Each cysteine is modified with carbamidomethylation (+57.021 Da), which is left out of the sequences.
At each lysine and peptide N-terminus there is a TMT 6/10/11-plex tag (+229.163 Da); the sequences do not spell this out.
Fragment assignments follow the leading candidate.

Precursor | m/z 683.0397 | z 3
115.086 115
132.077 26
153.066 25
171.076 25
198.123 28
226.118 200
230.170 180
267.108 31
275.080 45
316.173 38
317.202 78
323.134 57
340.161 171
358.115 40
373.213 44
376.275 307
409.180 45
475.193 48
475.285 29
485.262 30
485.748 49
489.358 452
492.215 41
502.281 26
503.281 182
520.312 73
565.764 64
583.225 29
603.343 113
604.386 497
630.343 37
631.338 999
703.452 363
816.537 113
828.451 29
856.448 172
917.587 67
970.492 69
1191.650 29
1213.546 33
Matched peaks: 198.123: QP-CO internal, 226.118: QP internal, 230.170: tag ion, 275.080: NC internal, 317.202: b1, 340.161: PQN internal, 376.275: y1, 475.285: a2, 489.358: y2, 503.281: b2, 603.343: a3, 604.386: y3, 631.338: b3, 703.452: y4, 816.537: y5, 828.451: a5, 856.448: b5, 917.587: y6, 970.492: b6, 1191.650: y8
Match: SWQPQNCTLVDLK - 0.99
Mods: only the fixed ones
Bonds covered: 11 of 12
Order not shown by the fragments: P4-Q5

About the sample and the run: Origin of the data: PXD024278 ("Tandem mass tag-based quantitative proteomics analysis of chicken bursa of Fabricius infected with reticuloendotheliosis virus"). Sample species: Gallus gallus. Conditions of this sample: strain: specific-pathogen-free chicken; material: bursa of Fabricius; fraction: 8. Enzyme: trypsin. Which instrument and fragmentation? Q Exactive Plus and HCD.